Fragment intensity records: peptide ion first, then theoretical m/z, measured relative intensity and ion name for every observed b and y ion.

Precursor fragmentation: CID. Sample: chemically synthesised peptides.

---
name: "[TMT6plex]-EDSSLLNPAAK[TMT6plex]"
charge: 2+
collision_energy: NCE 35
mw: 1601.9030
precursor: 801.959
mz_array: [359.213, 376.276, 447.313, 474.240, 518.350, 561.272, 615.403, 648.304, 729.446, 761.388, 842.530, 874.472, 955.614, 988.515, 1042.646, 1085.568, 1129.678, 1156.605, 1227.642, 1244.705]
intensity_array: [9, 24, 16, 51, 4, 8, 100, 15, 46, 35, 22, 47, 8, 85, 9, 2, 45, 14, 18, 11]
label: ["b1", "y1", "y2", "b2", "y3", "b3", "y4", "b4", "y5", "b5", "y6", "b6", "y7", "b7", "y8", "b8", "y9", "b9", "b10", "y10"]

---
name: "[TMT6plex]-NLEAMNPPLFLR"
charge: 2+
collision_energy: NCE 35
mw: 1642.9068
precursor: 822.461
mz_array: [288.203, 344.213, 428.756, 435.271, 457.297, 548.355, 586.340, 645.408, 657.377, 742.461, 788.417, 856.504, 902.460, 987.544, 999.513, 1058.582, 1187.624, 1209.650, 1300.708, 1356.718, 1469.802]
intensity_array: [1, 23, 1, 4, 17, 2, 49, 9, 35, 88, 32, 28, 100, 27, 5, 58, 36, 7, 22, 5, 8]
label: ["y2", "b1", "y7(2+)", "y3", "b2", "y4", "b3", "y5", "b4", "y6", "b5", "y7", "b6", "y8", "b7", "y9", "y10", "b9", "y11", "b10", "b11"]

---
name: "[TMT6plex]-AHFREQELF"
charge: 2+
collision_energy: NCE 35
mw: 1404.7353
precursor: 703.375
mz_array: [279.170, 301.207, 371.222, 435.743, 438.266, 484.745, 499.772, 553.275, 564.293, 585.335, 620.835, 665.314, 741.436, 821.415, 870.478, 968.484, 998.537, 1105.542, 1127.579]
intensity_array: [2, 10, 6, 11, 11, 1, 9, 3, 100, 10, 56, 3, 3, 5, 3, 9, 2, 18, 3]
label: ["y2", "b1", "b4(2+)", "b5(2+)", "b2", "y7(2+)", "b6(2+)", "y8(2+)", "b7(2+)", "b3", "b8(2+)", "y5", "b4", "y6", "b5", "y7", "b6", "y8", "b7"]

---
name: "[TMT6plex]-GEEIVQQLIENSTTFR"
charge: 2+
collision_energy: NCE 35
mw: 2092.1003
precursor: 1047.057
mz_array: [322.187, 416.234, 423.235, 484.246, 524.283, 540.788, 545.277, 604.817, 611.315, 658.361, 668.846, 718.381, 725.358, 757.429, 774.923, 854.400, 885.488, 903.965, 967.484, 1013.547, 1080.568, 1126.631, 1208.627, 1239.715, 1336.686, 1368.757, 1435.754, 1482.800, 1548.838, 1569.832, 1670.880, 1677.881, 1771.927, 1806.923, 1918.996]
intensity_array: [4, 40, 2, 5, 7, 4, 93, 9, 13, 73, 2, 5, 65, 84, 7, 58, 51, 5, 40, 100, 38, 53, 35, 35, 65, 44, 71, 9, 33, 4, 4, 20, 2, 4, 7]
label: ["y2", "b2", "y3", "y8(2+)", "y4", "y9(2+)", "b3", "y10(2+)", "y5", "b4", "y11(2+)", "y12(2+)", "y6", "b5", "y13(2+)", "y7", "b6", "y15(2+)", "y8", "b7", "y9", "b8", "y10", "b9", "y11", "b10", "y12", "b11", "y13", "b12", "b13", "y14", "b14", "y15", "b15"]

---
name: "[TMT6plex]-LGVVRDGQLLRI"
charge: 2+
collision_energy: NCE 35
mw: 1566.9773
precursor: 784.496
mz_array: [343.254, 400.276, 485.793, 499.344, 527.814, 584.862, 598.413, 640.898, 699.451, 718.949, 754.514, 814.478, 869.541, 1280.789]
intensity_array: [5, 5, 5, 5, 3, 3, 5, 10, 64, 100, 28, 8, 62, 5]
label: ["b1", "b2", "y8(2+)", "b3", "b8(2+)", "y10(2+)", "b4", "b10(2+)", "y6", "b11(2+)", "b5", "y7", "b6", "b10"]

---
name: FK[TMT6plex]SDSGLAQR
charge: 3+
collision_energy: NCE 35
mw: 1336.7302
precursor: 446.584
mz_array: [175.119, 244.153, 253.170, 272.664, 296.686, 303.178, 316.180, 354.200, 373.693, 374.215, 397.716, 417.209, 426.227, 482.769, 487.299, 505.334, 518.287, 544.320, 582.317, 592.366, 595.838, 631.352, 707.393, 746.379, 833.411, 851.446]
intensity_array: [12, 6, 15, 4, 12, 15, 19, 88, 11, 100, 52, 58, 46, 48, 21, 73, 13, 60, 15, 11, 5, 54, 9, 7, 6, 1]
label: ["y1", "y4(2+)", "b2(2+)", "y5(2+)", "b3(2+)", "y2", "y6(2+)", "b4(2+)", "y7(2+)", "y3", "b5(2+)", "y8(2+)", "b6(2+)", "b7(2+)", "y4", "b2", "b8(2+)", "y5", "b9(2+)", "b3", "y9(2+)", "y6", "b4", "y7", "y8", "b6"]

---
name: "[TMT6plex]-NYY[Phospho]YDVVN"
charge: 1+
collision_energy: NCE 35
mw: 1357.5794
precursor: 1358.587
mz_array: [507.276, 750.306, 913.369, 1028.396, 1127.465, 1226.533]
intensity_array: [4, 8, 12, 76, 59, 100]
label: ["b2", "b3", "b4", "b5", "b6", "b7"]

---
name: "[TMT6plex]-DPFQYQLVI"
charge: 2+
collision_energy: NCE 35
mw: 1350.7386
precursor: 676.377
mz_array: [589.318, 717.377, 1008.499, 1121.583]
intensity_array: [67, 33, 100, 100]
label: ["b3", "b4", "b6", "b7"]